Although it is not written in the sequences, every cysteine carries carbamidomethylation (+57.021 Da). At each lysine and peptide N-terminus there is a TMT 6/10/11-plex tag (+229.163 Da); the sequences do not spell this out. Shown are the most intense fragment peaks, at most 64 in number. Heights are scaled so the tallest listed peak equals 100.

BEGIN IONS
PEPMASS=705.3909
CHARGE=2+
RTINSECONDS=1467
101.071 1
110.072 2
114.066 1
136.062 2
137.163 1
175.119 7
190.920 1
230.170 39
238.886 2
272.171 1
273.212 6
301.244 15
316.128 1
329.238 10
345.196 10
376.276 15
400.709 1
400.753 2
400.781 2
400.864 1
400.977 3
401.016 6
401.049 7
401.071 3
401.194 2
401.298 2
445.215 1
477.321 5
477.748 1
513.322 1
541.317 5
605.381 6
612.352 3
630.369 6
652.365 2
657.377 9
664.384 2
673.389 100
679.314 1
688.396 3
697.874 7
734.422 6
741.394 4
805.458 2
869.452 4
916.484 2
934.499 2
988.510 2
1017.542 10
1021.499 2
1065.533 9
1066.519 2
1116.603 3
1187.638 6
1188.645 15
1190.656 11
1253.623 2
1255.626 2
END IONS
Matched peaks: y1 +K at 376.276, y2 +T at 477.321, y3 +Q at 605.381, y4 +E at 734.422, y5 +A at 805.458, y6 +E at 934.499, b1 +V at 329.238, y6-H2O at 916.484, y7-CH4SO at 1017.542, b3-CH4SO at 541.317, b4-CH4SO at 612.352, b5-CH4SO at 741.394, b6-CH4SO at 869.452, a1 at 301.244, parent-CH4SO++ at 673.389, imm. Q at 101.071, intact tag at 230.170
Peptide call: VM(ox)EAEQTK (almost certain)
Modifications: oxidation on M2
Calculated monoisotopic mass: 1408.7638 Da
Intensity explained: 61%
Bond coverage: 7 of 7

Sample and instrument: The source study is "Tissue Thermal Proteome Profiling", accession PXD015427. Organism(s): Rattus norvegicus. The enzyme used for digestion was trypsin. Fragmentation by HCD; spectra measured on Q Exactive.